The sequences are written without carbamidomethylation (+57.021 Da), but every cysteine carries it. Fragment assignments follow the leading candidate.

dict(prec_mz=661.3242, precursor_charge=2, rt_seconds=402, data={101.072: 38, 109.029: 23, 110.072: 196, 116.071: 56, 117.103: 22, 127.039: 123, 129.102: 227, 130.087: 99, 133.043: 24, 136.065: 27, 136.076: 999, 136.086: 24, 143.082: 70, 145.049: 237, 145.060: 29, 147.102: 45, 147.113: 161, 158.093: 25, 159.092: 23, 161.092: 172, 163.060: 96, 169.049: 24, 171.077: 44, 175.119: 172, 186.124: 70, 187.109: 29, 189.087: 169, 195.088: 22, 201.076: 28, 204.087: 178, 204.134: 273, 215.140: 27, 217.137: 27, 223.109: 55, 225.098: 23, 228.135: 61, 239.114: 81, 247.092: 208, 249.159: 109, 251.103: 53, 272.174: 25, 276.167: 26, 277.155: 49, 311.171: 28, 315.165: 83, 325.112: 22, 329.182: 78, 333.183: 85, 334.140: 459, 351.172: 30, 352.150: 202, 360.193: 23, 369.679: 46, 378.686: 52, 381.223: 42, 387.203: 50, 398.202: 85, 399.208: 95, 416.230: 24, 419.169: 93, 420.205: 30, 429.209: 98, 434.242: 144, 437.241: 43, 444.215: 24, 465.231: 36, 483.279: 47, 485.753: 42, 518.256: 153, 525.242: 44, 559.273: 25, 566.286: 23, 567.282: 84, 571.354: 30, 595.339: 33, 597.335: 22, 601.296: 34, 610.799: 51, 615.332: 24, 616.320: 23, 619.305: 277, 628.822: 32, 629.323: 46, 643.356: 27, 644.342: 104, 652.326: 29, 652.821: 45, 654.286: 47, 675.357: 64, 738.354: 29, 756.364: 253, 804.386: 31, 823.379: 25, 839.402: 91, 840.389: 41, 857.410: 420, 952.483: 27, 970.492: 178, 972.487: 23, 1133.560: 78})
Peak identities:
* 147.113 = y1 +K
* 204.134 = y2 +G
* 518.256 = y5 +GQE
* 619.305 = y6 +T
* 756.364 = y7 +H
* 378.686 = y7^2+
* 857.410 = y8 +T
* 429.209 = y8^2+
* 970.492 = y9 +I
* 485.753 = y9^2+
* 1133.560 = y10 +Y
* 567.282 = y10^2+
* 610.799 = y11^2+ +S
* 189.087 = b2 +TS
* 352.150 = b3 +Y
* 465.231 = b4 +I
* 566.286 = b5 +T
* 804.386 = b7 +HT
* 129.102 = y1-H2O
* 130.087 = y1-NH3
* 186.124 = y2-H2O
* 187.109 = y2-NH3
* 315.165 = y3-H2O
* 601.296 = y6-H2O
* 738.354 = y7-H2O
* 369.679 = y7-H2O^2+
* 839.402 = y8-H2O
* 840.389 = y8-NH3
* 420.205 = y8-H2O^2+
* 952.483 = y9-H2O
* 171.077 = b2-H2O
* 334.140 = b3-H2O
* 161.092 = a2
* 437.241 = a4
* 215.140 = IT internal
* 223.109 = SY-CO internal
* 239.114 = TH internal
* 249.159 = YI-CO internal
* 251.103 = SY internal
* 277.155 = YI internal
* 101.072 = imm(Q)
* 110.072 = imm(H)
* 136.076 = imm(Y)
Rank 1: TSYITHTGQEGK
P(correct): 99%
Molecular formula: C56H88N16O21
Theoretical neutral mass: 1320.6310 Da
Bond coverage: 9 of 11
Species: Chlamydomonas reinhardtii
Precursor neutral mass: 1320.634 Da

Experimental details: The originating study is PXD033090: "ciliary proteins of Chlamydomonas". Source species: Chlamydomonas reinhardtii. Sample conditions: strain: 21gr (CC-1690, mt+); genotype: wild type; material: cilia. Cleavage enzyme: trypsin. Precursors were fragmented using HCD; instrument: Q Exactive HF.